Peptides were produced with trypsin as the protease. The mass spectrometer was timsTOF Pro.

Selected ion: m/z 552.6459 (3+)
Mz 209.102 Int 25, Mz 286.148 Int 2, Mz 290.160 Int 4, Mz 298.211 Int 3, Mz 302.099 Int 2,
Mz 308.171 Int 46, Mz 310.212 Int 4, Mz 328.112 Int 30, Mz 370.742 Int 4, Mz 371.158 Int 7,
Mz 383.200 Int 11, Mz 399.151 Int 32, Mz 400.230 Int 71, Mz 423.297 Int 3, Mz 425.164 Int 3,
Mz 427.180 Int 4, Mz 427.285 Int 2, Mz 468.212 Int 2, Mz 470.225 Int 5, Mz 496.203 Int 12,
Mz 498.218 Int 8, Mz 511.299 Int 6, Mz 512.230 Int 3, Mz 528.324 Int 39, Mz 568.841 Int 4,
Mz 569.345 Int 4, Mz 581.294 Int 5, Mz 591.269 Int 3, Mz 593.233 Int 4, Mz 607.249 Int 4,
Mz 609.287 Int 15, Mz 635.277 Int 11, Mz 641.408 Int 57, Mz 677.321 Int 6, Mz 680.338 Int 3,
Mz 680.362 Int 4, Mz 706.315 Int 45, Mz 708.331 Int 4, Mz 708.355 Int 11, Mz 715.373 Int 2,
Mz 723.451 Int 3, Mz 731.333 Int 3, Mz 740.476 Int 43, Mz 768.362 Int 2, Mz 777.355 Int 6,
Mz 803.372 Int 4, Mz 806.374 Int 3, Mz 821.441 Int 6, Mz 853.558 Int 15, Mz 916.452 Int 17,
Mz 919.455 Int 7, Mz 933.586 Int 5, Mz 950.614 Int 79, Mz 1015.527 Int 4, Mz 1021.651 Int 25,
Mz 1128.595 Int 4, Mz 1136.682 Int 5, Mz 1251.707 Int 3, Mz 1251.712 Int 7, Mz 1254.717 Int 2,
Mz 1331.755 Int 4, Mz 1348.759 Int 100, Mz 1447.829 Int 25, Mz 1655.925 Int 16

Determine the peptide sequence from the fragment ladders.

The precursor at m/z 552.6459, charge 3+, has a neutral mass of 1654.916 Da.

The y series is read from the C-terminus and starts from water plus a proton (19.018):
y 400.230: +381.212 = a gap (residues unknown)
y 528.324: +128.094 = K
y 641.408: +113.084 = L/I
y 740.476: +99.068 = V
y 853.558: +113.082 = L/I
y 950.614: +97.056 = P
y 1021.651: +71.037 = A
y 1136.682: +115.031 = D
y 1251.707: +115.025 = D
y 1348.759: +97.052 = P
y 1447.829: +99.070 = V
Interval from the last y ion to the full peptide (MH+): 208.09 = a gap that fits A + H (order open)

With a proton (1.007) as the starting point, the b ladder from the N-terminus reads:
b2 209.102: +208.095 = a gap that fits A + H (order open)
b3 308.171: +99.069 = V
b 635.277: +327.106 = a gap (residues unknown)
b 706.315: +71.038 = A
b 803.372: +97.057 = P
b 916.452: +113.080 = L/I
b 1015.527: +99.075 = V
b 1128.595: +113.068 = L/I

Reading, N- to C-terminus: [208.095 Da]VPDDAPLVLK[381.212 Da] (unresolved stretches are given as masses). Mass does not tell L from I, so L stands for either.

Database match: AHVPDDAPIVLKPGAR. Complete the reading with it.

Gap 208.095 -> AH (208.096)
Gap 381.212 -> PGAR (381.212)
Peptide mass: 1654.915 Da (calculated).

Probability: 0.99
Fragment annotation:
  209.102 b2+
  286.148 y3-NH3+
  290.160 b3-H2O+
  302.099 internal DDA
  308.171 b3+
  310.212 internal PIV
  328.112 internal PDD
  370.742 y7++
  383.200 y4-NH3+
  399.151 internal PDDA
  400.230 y4+
  423.297 internal PIVL
  427.180 internal VPDD
  427.285 y8++
  496.203 internal PDDAP
  511.299 y5-NH3+
  528.324 y5+
  568.841 y11++
  569.345 y11++ M+1
  609.287 internal PDDAPI
  635.277 b6+
  641.408 y6+
  706.315 b7+
  723.451 y7-NH3+
  740.476 y7+
  803.372 b8+
  853.558 y8+
  916.452 b9+
  933.586 y9-NH3+
  950.614 y9+
  1015.527 b10+
  1021.651 y10+
  1128.595 b11+
  1136.682 y11+
  1251.707 y12+
  1348.759 y13+
  1447.829 y14+
  1655.925 p+